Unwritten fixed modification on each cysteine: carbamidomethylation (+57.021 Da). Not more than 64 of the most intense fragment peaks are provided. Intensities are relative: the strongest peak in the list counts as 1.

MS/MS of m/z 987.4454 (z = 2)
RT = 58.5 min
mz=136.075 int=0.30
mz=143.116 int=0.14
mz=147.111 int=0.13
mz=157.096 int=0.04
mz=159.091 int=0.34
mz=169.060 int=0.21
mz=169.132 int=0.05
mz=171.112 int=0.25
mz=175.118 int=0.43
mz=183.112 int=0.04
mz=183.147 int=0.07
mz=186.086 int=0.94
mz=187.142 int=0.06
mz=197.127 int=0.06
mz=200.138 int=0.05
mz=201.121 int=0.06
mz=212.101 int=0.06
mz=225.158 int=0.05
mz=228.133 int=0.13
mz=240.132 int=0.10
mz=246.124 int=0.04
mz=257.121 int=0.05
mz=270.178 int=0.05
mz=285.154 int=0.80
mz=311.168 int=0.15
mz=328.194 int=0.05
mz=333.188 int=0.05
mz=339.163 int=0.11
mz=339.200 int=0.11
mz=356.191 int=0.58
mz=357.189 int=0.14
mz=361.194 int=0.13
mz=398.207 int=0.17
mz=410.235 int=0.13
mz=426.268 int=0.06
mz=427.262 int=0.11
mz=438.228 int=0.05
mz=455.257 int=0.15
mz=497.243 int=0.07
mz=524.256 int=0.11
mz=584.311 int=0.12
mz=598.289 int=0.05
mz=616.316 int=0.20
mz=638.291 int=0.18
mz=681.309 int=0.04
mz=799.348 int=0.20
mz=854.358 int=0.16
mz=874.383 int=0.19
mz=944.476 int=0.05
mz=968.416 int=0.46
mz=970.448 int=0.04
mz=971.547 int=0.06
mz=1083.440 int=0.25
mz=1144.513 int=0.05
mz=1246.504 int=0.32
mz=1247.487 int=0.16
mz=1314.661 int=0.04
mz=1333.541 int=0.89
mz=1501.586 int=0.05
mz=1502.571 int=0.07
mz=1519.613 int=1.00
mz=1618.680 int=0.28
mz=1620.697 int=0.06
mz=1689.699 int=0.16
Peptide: GQVAVWSYDNSENYWR - 99%
Error: +3.0 ppm
Explained intensity: 73%
Protein: Uncharacterized protein (PHATRDRAFT_46243, B7G0K2)
Location: 447-462
Species: Phaeodactylum tricornutum
Measured neutral mass: 1972.876 Da
Residues the ladder does not order: G1-Q2, N10-N13
Marked peaks: 136.075 (imm. Y), 143.116 (int. VA-CO), 159.091 (imm. W), 169.060 (b2-NH3+), 171.112 (int. VA), 175.118 (y1+), 186.086 (b2+), 200.138 (int. QV-CO), 228.133 (int. QV), 270.178 (int. VAV), 285.154 (b3+), 328.194 (a4+), 339.163 (b4-NH3+), 356.191 (b4+), 357.189 (int. AVW), 361.194 (y2+), 427.262 (a5+), 438.228 (b5-NH3+), 455.257 (b5+), 524.256 (y3+), 968.416 (y7+), 1083.440 (y8+), 1246.504 (y9+), 1333.541 (y10+), 1501.586 (y11-H2O+), 1502.571 (y11-NH3+), 1519.613 (y11+), 1618.680 (y12+), 1689.699 (y13+)

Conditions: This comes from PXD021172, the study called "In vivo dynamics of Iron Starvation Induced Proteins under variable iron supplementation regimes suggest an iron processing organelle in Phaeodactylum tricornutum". Species: Phaeodactylum tricornutum. Sample details: material: cells. Proteolysis was carried out with trypsin. The experiment used Q Exactive Plus as its mass spectrometer.